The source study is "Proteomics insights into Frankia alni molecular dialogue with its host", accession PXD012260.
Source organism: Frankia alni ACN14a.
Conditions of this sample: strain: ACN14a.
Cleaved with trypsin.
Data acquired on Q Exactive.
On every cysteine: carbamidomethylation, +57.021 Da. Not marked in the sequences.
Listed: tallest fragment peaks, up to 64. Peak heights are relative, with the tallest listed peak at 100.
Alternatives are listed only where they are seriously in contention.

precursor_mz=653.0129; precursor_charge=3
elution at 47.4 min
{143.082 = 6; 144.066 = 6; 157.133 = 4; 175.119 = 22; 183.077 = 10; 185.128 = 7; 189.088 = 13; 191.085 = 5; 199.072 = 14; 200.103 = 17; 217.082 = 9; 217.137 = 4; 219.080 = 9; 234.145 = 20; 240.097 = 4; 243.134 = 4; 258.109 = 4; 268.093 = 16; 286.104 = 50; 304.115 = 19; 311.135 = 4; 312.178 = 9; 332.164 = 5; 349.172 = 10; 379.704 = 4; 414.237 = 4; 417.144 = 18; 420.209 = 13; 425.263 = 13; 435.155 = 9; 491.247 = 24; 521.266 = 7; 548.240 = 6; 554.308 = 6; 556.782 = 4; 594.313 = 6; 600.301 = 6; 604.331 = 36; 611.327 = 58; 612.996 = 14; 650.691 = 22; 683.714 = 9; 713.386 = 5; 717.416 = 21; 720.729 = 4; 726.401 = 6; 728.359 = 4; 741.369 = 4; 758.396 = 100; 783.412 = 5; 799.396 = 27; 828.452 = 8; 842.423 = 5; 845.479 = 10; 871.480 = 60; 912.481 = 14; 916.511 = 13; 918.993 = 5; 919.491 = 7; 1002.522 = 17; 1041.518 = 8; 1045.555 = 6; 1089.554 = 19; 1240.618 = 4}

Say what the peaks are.
234.145: y2+
349.172: y3+
420.209: y4+
491.247: y5+
604.331: y6+
717.416: y7+
845.479: y8+
916.511: y9+
1045.555: y10+
200.103: b2+
728.359: b7+
799.396: b8+
912.481: b9+
1041.518: b10+
521.266: b10++
556.782: b11++
1240.618: b12+
828.452: y8-NH3+
414.237: y8-H2O++
183.077: b2-NH3+
240.097: b3-NH3+
258.109: internal AAD

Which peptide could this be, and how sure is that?
AQGKLDDALEAQILAADSK
Posterior probability: 99%

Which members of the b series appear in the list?
b2, b7, b8, b9, b10, b11 and b12.

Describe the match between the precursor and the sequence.
By calculation the m/z is 653.0127, which means an error of +0.2 ppm.

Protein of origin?
Transcriptional accessory protein (FRAAL0492, Q0RTD4), residues 84 to 102.